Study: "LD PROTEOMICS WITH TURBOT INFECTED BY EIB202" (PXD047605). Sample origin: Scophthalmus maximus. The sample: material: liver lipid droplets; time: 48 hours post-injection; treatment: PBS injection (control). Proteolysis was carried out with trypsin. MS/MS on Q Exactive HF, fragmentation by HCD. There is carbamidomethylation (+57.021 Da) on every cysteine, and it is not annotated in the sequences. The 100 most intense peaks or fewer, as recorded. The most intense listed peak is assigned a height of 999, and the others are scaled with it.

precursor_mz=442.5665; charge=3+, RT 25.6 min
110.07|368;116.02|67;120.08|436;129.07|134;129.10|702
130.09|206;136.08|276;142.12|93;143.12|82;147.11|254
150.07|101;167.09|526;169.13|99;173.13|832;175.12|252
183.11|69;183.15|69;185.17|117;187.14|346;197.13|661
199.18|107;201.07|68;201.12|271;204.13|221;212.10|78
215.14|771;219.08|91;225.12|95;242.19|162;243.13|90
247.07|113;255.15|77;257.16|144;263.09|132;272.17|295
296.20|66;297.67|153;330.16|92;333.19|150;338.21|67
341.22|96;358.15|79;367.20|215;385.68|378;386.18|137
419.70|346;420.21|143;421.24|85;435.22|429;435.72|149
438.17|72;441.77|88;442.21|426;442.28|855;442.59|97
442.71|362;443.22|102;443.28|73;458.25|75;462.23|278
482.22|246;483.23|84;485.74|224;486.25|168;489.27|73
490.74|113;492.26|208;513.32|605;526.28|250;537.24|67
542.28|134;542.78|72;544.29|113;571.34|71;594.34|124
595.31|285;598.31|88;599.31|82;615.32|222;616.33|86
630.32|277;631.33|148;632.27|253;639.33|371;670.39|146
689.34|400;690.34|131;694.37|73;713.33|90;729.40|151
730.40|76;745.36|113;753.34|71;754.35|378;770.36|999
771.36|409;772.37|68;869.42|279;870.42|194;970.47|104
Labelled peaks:
m/z 147.11: y1 +K
m/z 333.19: y2 +W
m/z 713.33: y5 +NEH
m/z 770.36: y6 +G
m/z 385.68: y6^2
m/z 869.42: y7 +V
m/z 435.22: y7^2
m/z 970.47: y8 +T
m/z 485.74: y8^2
m/z 542.28: y9^2 +L
m/z 243.13: b2 +EI
m/z 129.10: y1-18
m/z 130.09: y1-17
m/z 753.34: y6-17
m/z 225.12: b2-18
m/z 338.21: b3-18
m/z 215.14: a2
m/z 438.17: GNEH internal
m/z 110.07: imm. H
m/z 386.18: y6^2 iso1
m/z 435.72: y7^2 iso1
m/z 486.25: y8^2 iso1
m/z 542.78: y9^2 iso1
m/z 771.36: y6 iso1
m/z 772.37: y6 iso2
m/z 870.42: y7 iso1
Possible identities: {"EILTVGNEHWK": "99%"}
Modifications: none
Elemental formula: C60H92N16O18
Theoretical neutral mass: 1324.6776 Da
Bonds covered: 7 of 10
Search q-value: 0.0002
Precursor neutral mass: 1324.678 Da